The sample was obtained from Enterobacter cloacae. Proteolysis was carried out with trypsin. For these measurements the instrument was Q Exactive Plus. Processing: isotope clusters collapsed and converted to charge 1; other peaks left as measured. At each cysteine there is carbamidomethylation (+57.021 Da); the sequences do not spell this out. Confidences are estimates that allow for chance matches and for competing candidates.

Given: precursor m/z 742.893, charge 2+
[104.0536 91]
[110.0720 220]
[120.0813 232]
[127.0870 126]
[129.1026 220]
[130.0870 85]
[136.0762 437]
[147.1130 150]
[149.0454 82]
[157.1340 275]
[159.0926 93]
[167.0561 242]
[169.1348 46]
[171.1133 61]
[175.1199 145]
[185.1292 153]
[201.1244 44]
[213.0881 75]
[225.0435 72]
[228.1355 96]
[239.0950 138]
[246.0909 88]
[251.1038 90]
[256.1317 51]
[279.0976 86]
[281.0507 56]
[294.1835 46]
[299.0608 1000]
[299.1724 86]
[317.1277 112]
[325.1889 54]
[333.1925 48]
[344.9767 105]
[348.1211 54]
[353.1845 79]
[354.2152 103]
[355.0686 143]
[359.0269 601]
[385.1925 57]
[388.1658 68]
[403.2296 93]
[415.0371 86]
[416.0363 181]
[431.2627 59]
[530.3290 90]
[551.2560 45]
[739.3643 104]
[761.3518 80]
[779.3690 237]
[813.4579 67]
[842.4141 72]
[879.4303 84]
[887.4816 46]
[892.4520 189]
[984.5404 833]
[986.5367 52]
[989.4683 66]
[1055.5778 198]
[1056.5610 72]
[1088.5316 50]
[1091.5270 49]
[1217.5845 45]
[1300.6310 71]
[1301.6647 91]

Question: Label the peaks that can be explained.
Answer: 147.1130 y1; 431.2627 y4; 530.3290 y5; 887.4816 y8; 984.5404 y9; 1055.5778 y10; 185.1292 b2; 299.1724 b4; 129.1026 y1-18; 130.0870 y1-17; 157.1340 a2; 228.1355 int(LGG); 246.0909 int(GGM); 317.1277 int(GGMA); 104.0536 imm. M

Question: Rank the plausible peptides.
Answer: ALGGMAPDEIVNAVK - 99%

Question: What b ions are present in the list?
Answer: b2 and b4.

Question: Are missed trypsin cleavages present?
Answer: It has none.

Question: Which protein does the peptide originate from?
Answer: NADH-quinone oxidoreductase subunit F (nuoF, A0A7H8UEU4), residues 41 to 55.

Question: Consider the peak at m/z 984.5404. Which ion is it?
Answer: Assignment for m/z 984.5404: y9, i.e. the last 9 residues (PDEIVNAVK), charge 1+.